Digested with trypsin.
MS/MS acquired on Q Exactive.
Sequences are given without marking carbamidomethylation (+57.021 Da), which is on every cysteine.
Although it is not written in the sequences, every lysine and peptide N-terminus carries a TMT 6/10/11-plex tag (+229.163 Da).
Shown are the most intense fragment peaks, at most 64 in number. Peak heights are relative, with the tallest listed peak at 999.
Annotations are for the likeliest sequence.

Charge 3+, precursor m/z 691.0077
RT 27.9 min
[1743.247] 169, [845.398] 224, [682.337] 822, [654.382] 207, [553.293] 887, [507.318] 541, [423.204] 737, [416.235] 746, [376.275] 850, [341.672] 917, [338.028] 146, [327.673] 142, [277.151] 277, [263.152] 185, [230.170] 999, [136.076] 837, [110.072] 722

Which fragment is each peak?
| m/z | ion |
|---|---|
| 376.275 | y1+ +K |
| 507.318 | y2+ +M |
| 654.382 | y3+ +F |
| 416.235 | b2+ +AD |
| 553.293 | b3+ +H |
| 277.151 | b3++ |
| 682.337 | b4+ +E |
| 341.672 | b4++ |
| 845.398 | b5+ +Y |
| 423.204 | b5++ |
| 110.072 | immonium H |
| 136.076 | immonium Y |
| 230.170 | cleaved tag |

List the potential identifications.
ADHEYVTQEDFMK, 99%